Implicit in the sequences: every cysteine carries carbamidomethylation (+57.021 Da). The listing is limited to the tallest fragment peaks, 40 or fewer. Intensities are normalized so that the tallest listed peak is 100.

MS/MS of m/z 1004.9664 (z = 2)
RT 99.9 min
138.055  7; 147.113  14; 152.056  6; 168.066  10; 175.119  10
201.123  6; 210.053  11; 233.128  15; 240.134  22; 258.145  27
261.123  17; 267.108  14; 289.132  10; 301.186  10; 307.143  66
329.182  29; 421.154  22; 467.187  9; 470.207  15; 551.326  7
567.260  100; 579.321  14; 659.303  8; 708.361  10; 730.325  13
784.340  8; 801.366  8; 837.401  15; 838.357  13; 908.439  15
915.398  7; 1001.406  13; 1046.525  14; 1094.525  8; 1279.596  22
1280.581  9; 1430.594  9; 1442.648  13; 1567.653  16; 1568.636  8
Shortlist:
  GSLAIHEEAWNAYPYCK | high, 99%
Modifications: only the fixed ones; Calculated monoisotopic mass: 2007.9149 Da; Matched intensity: 83%; Backbone bonds with an ion: 14 of 16; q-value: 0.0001; From protein: Phosphatidylinositol transfer protein N-terminal domain-containing protein (CELE_Y54F10AR.1, Q965T2); Order taken from the database: G1-L3
Peaks accounted for: y1 147.113 | y2 307.143 | y3 470.207 | y4 567.260 | y5 730.325 | y6 801.366 | y7 915.398 | y11 1430.594 | y12 1567.653 | y12++ 784.340 | b3 258.145 | b4 329.182 | b6 579.321 | b7 708.361 | b8 837.401 | b9 908.439 | b10 1094.525 | b12 1279.596 | b13 1442.648 | y2-H2O 289.132 | b3-H2O 240.134 | a4 301.186 | a6 551.326 | int(SL) 201.123 | int(YP-CO) 233.128 | int(YP) 261.123 | int(HE) 267.108 | int(PYC) 421.154 | int(HEEA) 467.187

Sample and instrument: The study covers Caenorhabditis elegans and Homo sapiens. Enzyme: trypsin. The instrument was Q Exactive HF, and the fragmentation method was HCD.